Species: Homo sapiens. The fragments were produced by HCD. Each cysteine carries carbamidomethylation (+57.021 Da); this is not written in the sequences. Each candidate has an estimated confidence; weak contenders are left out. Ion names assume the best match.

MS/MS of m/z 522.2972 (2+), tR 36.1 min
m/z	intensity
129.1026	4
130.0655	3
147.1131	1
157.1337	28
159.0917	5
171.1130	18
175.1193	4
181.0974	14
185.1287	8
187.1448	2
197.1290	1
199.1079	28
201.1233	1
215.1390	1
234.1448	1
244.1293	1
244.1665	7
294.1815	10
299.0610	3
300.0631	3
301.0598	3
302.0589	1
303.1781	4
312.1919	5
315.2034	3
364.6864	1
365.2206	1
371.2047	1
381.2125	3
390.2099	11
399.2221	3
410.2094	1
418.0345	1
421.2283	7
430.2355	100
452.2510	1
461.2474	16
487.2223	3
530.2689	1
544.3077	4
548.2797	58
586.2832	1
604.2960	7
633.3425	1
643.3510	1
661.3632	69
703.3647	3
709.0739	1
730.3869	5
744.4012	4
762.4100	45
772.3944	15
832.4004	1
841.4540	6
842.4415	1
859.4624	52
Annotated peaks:
- 157.1337: a2
- 171.1130: int(PT-CO)
- 175.1193: y1
- 181.0974: int(PT-H2O)
- 185.1287: b2
- 187.1448: int(TL-CO)
- 197.1290: int(TL-H2O)
- 199.1079: int(PT)
- 201.1233: int(LS)
- 215.1390: int(TL)
- 294.1815: int(LPT-H2O)
- 303.1781: y3
- 312.1919: int(LPT)
- 365.2206: b4-H2O
- 390.2099: y4
- 399.2221: int(PTLS)
- 421.2283: y9-H2O²⁺
- 430.2355: y9²⁺
- 461.2474: y5
- 530.2689: y6-H2O
- 548.2797: y6
- 643.3510: y7-H2O
- 661.3632: y7
- 744.4012: y8-H2O
- 762.4100: y8
- 841.4540: y9-H2O
- 842.4415: y9-NH3
- 859.4624: y9
Leading candidate: ALPTLSASGAR [near certain]
Modified residues: none
Error: +2.6 ppm
Matched intensity: 85%
Bonds covered: 8 of 10
Protein match: TBC1 domain family member 15 (TBC1D15, Q8TC07)
Position in protein: 662-672
Protein's organism: Homo sapiens
Order taken from the database: A1-L2, G9-A10